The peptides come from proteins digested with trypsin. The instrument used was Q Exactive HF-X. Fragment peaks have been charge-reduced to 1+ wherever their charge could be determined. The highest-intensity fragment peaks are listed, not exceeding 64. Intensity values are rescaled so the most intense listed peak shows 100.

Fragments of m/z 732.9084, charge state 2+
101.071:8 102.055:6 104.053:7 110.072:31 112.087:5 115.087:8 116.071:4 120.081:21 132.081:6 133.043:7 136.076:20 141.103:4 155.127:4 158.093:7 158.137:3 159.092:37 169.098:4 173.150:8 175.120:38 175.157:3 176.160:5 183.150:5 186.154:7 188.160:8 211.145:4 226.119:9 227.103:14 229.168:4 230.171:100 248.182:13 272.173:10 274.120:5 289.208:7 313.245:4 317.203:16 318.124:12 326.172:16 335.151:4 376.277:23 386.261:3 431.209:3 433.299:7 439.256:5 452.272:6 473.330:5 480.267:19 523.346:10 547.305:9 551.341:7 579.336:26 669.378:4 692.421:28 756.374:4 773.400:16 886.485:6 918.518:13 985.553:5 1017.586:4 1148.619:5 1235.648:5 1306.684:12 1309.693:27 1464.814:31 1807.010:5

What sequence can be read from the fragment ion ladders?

The precursor, m/z 732.9084 with charge state 2+, has neutral mass 1463.802 Da.

We read the y series from the C-terminus, starting from water plus a proton (19.018):
y1 175.120: +156.102 = R
y2 335.151: +160.031 = C(+57.02)
y4 547.305: +212.154 = a gap that may be L/I + V (this step gives no order)
y6 773.400: +226.095 = a gap that may be E + P (this step gives no order)
y7 886.485: +113.085 = L/I
y8 985.553: +99.068 = V
y9 1148.619: +163.066 = Y
Interval from the last y ion to the full peptide (MH+): 316.19 = S with the terminal +229.16

b series (read from the N-terminus; start 1.007, a proton):
b1 317.203: +316.196 = S with the terminal +229.16
b2 480.267: +163.064 = Y
b3 579.336: +99.069 = V
b4 692.421: +113.085 = L/I
b6 918.518: +226.097 = a gap that may be E + P (this step gives no order)
b7 1017.586: +99.068 = V
Delta mass, final b ion to full peptide (MH+ minus water): 429.21 = unidentified residues

Across the two ladders, b 1017.586 to the complement of y 335.151: 113.08 = L/I

That gives (tmt)-SYVL{226.097}VLC(cam)R; these steps do not settle the rest. L is written for L/I.

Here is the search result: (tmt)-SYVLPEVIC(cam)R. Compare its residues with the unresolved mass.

PE weighs 226.095, for the gap of 226.097.
Its calculated mass is 1463.801 Da, and the precursor gives 1463.802.

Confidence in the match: 0.99
Peaks accounted for:
mz,ion
102.055,Imm-E
112.087,Imm-R-NH3
133.043,Imm-C(cam)
136.076,Imm-Y
158.093,y(1)-NH3
175.120,y(1)
230.171,whole tag
289.208,a(1)
317.203,b(1)
318.124,y(2)-NH3
326.172,internal PEV
335.151,y(2)
431.209,y(3)-NH3
439.256,internal VLPE
452.272,a(2)
480.267,b(2)
547.305,y(4)
551.341,a(3)
579.336,b(3)
692.421,b(4)
756.374,y(6)-NH3
773.400,y(6)
886.485,y(7)
918.518,b(6)
985.553,y(8)
1017.586,b(7)
1148.619,y(9)
1464.814,prec